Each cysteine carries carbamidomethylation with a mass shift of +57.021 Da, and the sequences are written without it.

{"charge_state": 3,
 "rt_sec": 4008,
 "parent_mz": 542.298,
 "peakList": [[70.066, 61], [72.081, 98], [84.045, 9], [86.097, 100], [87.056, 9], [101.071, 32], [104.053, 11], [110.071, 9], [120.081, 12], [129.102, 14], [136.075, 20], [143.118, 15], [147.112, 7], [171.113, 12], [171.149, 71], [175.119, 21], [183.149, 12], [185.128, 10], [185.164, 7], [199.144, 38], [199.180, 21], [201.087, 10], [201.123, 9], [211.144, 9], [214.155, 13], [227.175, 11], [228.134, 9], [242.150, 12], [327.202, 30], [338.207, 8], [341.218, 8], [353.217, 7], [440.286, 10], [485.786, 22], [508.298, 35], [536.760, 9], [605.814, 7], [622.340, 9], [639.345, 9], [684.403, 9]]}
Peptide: VVQLLAESYNPHVR, 99%
Modifications: none
Elemental formula: C73H117N21O21
Intensity explained: 79%
Bonds covered: 7 of 13
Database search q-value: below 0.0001
Ions assigned:
86.097: imm. L/I
72.081: imm. V
171.149: a(2)
70.066: imm. P
199.144: b(2)
508.298: y(4)
101.071: imm. Q
327.202: b(3)
199.180: LL-CO internal
175.119: y(1)
136.075: imm. Y
214.155: QL-CO internal
242.150: QL internal
227.175: LL internal
185.128: LA internal
440.286: b(4)
201.087: AE internal
228.134: VQ internal
87.056: imm. N
110.071: imm. H
536.760: y(9)(2+)
622.340: y(5)
84.045: imm. E-H2O
341.218: VQL internal

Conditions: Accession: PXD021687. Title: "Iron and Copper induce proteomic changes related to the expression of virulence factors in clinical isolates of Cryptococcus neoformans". Taxonomy: Cryptococcus neoformans VNI. Experimental condition: strain: clinical isolate 2807 (VNI); material: cytoplasmic protein extract of yeast cells; medium: minimal medium. Peptides were generated by digestion with trypsin. The mass spectrometer used for acquisition was Q Exactive HF.